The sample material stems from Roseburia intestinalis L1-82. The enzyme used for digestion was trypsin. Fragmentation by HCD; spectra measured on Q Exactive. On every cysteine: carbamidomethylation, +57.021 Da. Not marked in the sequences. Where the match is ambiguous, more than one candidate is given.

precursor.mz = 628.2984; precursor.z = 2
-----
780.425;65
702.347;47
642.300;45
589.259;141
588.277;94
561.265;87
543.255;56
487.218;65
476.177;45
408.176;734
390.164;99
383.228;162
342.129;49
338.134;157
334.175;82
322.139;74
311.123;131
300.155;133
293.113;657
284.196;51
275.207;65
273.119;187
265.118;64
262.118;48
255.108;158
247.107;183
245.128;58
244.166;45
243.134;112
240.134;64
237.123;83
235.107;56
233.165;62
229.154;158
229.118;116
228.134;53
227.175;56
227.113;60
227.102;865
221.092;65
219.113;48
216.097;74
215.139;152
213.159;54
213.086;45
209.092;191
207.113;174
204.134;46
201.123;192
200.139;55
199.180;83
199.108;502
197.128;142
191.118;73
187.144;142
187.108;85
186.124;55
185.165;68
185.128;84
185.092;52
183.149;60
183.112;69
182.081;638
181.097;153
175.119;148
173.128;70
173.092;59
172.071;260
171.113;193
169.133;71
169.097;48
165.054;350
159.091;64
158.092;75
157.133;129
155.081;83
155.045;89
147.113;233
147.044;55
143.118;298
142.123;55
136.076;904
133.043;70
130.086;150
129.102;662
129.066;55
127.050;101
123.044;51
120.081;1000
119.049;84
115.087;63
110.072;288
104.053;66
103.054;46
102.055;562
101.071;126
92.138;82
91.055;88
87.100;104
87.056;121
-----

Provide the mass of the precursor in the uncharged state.
1254.582 Da = 2 × (m/z − 1.00728).

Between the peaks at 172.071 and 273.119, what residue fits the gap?
The residue mass of threonine (T) is 101.048, which matches the gap of 101.048.

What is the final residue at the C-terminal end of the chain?
Y, tyrosine.

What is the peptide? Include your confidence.
GNTYGLIEPEY 99%

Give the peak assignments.
182.081: y(1) | 311.123: y(2) | 408.176: y(3) | 172.071: b(2) | 273.119: b(3) | 293.113: y(2)-H2O | 390.164: y(3)-H2O | 155.045: b(2)-NH3 | 255.108: b(3)-H2O | 476.177: b(5)-NH3 | 588.277: b(6)-H2O | 589.259: b(6)-NH3 | 702.347: b(7)-NH3 | 284.196: int GLI | 322.139: int TYG | 334.175: int YGL | 87.056: Imm-N | 102.055: Imm-E | 136.076: Imm-Y

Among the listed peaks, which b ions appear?
b2 and b3.